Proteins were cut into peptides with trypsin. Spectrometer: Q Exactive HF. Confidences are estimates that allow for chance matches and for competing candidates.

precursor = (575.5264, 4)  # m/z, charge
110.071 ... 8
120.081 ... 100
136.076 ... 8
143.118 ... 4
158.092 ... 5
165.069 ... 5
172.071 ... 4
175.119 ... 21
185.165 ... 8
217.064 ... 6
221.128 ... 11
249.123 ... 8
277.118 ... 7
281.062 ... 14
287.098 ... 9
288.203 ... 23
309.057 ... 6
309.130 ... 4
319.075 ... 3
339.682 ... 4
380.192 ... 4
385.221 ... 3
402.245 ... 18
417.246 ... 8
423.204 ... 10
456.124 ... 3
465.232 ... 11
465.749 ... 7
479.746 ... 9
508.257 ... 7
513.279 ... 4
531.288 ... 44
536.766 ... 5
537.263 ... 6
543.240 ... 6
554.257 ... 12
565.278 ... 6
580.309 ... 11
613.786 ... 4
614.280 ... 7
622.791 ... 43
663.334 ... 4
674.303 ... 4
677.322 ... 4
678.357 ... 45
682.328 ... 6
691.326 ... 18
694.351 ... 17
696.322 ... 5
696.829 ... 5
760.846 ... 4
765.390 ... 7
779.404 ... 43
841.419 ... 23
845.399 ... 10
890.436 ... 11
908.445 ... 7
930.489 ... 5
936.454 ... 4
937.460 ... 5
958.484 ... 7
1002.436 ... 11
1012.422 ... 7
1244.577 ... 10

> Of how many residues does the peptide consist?
21 residues.

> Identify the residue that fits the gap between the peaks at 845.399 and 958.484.
The gap equals 113.085 and corresponds to leucine or isoleucine (L/I), which has a residue mass of 113.084.

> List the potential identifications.
* NGHRPEPGLGGGDFETFENLR (prob. 99%)

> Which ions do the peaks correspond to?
{"imm H": 110.071, "imm F": 120.081, "y1-NH3": 158.092, "b2": 172.071, "y1": 175.119, "internal-TF-CO": 221.128, "internal-TF": 249.123, "internal-FE": 277.118, "internal-GGGD": 287.098, "y2": 288.203, "b3": 309.130, "y5^2": 339.682, "y3-NH3": 385.221, "y3": 402.245, "b8^2": 423.204, "b4": 465.232, "b9^2": 479.746, "b10^2": 508.257, "y4-H2O": 513.279, "y4": 531.288, "b11^2": 536.766, "b11^2 13C": 537.263, "b12^2": 565.278, "b13-H2O^2": 613.786, "y10^2": 614.280, "b13^2": 622.791, "a6": 663.334, "b6-NH3": 674.303, "y5": 678.357, "b6": 691.326, "b14^2": 696.322, "b14^2 13C": 696.829, "b15^2": 760.846, "y6": 779.404, "b8": 845.399, "y7-H2O": 890.436, "y7": 908.445, "a9": 930.489, "b9": 958.484, "b13": 1244.577}

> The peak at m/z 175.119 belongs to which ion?
m/z 175.119 is labelled y1, which refers to the last residue (R), charge 1+.

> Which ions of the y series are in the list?
y1, y2, y3, y4, y5, y6, y7 and y10.

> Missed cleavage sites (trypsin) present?
None present.